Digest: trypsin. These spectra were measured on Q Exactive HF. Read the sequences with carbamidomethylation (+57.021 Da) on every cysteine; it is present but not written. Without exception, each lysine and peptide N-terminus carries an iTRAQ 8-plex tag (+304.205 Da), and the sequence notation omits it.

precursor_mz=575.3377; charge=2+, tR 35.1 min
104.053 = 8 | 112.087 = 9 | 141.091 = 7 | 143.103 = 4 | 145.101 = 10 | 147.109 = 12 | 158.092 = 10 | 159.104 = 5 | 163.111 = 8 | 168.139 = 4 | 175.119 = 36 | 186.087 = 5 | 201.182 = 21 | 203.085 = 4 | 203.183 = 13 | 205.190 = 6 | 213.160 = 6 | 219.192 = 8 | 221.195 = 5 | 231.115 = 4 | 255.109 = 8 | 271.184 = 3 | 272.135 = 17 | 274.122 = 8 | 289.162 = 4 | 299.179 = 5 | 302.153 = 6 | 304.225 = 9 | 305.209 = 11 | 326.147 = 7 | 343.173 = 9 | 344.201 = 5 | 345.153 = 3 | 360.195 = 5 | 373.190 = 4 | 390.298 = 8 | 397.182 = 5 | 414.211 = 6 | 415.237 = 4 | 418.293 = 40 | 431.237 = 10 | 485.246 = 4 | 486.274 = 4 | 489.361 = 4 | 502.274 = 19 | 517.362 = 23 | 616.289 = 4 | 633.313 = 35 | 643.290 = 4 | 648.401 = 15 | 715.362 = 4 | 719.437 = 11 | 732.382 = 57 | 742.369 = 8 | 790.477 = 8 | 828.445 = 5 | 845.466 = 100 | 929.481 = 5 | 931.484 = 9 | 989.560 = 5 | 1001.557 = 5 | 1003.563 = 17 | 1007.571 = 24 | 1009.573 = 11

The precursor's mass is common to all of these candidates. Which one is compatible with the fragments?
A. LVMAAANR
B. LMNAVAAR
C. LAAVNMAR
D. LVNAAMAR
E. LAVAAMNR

Option A. Matched b and y fragment ions: 12 for A, 3 for B, 3 for C, 5 for D and 4 for E.

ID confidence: 99%
Ions assigned: Imm-M 104.053; Imm-R-NH3 112.087; y1-NH3 158.092; y1 175.119; AN internal 186.087; MA internal 203.085; VM internal 231.115; y2-NH3 272.135; MAA internal 274.122; y2 289.162; VMA internal 302.153; y3-NH3 343.173; y3 360.195; VMAA internal 373.190; a1 390.298; y4-NH3 414.211; b1 418.293; y4 431.237; y5-NH3 485.246; a2 489.361; y5 502.274; b2 517.362; y6-NH3 616.289; y6 633.313; b3 648.401; y7-NH3 715.362; b4 719.437; y7 732.382; b5 790.477